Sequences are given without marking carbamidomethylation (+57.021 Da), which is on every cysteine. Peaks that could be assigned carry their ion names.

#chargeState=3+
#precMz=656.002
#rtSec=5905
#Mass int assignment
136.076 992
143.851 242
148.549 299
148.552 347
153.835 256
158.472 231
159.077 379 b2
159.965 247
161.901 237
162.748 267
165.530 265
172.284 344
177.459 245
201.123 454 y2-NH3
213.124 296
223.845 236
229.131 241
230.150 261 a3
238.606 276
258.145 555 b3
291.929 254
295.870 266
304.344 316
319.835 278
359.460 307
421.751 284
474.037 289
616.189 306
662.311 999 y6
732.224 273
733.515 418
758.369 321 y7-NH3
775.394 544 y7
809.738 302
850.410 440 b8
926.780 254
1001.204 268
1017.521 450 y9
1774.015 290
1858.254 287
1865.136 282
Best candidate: TGVFPSNFVEIITDNNAK
Probability correct: 90%
Other candidates: none
Modified residues: none; Theoretical neutral mass: 1964.9844 Da; Intensity explained: 31%; Cleavages seen: 6 of 17; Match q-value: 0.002; Precursor neutral mass: 1964.984 Da; Residues the ladder does not order: T1-G2, F4-F8, E10-I11, T13-K18

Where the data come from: Enzyme used for proteolysis: trypsin. Instrument of acquisition: Q Exactive.